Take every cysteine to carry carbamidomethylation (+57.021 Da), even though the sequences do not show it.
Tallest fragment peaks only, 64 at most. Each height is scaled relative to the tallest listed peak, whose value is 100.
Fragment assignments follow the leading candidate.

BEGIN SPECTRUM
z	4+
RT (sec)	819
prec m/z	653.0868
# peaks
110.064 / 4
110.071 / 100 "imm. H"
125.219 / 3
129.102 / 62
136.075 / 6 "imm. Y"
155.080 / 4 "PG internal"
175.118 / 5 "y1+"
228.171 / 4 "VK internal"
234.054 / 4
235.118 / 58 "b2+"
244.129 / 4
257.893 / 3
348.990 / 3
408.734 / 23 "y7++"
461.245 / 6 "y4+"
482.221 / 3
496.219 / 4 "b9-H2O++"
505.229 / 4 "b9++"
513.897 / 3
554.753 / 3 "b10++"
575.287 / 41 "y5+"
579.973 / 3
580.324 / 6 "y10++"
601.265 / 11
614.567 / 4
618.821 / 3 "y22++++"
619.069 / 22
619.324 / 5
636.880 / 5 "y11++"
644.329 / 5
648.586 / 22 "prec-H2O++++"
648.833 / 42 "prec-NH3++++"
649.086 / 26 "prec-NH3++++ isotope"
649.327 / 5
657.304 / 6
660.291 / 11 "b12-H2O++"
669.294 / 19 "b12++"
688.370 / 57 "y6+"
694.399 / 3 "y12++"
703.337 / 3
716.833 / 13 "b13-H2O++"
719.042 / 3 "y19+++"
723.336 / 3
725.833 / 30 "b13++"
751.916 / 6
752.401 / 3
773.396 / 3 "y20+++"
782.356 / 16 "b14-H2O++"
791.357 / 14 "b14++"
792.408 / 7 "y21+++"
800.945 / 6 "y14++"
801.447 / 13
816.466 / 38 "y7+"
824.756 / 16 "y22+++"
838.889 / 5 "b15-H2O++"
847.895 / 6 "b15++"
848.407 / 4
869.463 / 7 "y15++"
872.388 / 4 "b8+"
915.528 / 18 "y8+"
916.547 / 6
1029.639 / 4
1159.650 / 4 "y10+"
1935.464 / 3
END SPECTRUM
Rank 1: HPGYSTQTHVNDLMLVKLNSQAR
Estimated confidence: high
Also possible: none
Molecular formula: C112H181N35O35S; Calculated monoisotopic mass: 2608.3180 Da; Bond coverage: 17 of 22; Source protein: Kallikrein-7 (KLK7, P49862); Position in protein: 101-123; Precursor neutral mass: 2608.318 Da

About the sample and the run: The sample derives from Homo sapiens. Digestion was done with trypsin. Ions fragmented via HCD.